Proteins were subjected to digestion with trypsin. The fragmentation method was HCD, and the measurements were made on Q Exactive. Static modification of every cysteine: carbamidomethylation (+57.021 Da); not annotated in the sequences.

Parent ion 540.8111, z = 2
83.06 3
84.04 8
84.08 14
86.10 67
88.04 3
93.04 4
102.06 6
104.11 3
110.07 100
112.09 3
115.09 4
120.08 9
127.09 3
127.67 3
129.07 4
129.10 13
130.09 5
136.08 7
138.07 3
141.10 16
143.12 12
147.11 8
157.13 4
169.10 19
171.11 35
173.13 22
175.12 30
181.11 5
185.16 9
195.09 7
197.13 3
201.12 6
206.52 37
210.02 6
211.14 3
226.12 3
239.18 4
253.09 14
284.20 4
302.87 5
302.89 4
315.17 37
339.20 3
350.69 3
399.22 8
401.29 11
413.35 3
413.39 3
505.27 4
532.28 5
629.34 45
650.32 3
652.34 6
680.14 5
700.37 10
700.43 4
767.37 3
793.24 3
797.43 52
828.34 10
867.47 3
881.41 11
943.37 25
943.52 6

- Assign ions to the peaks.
  175.12: y1
532.28: y5
629.34: y6
315.17: y6 2+
700.37: y7
350.69: y7 2+
797.43: y8
399.22: y8 2+
171.11: b2
284.20: b3
143.12: a2
84.04: Imm-Q-NH3
86.10: Imm-L/I
112.09: Imm-R-NH3

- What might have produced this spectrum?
  1. VALPAPAAQSR - 99%

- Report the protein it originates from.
  Papilin (Papln, Q9EPX2), residues 1219 to 1229.

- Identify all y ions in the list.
  y1, y5, y6, y7 and y8.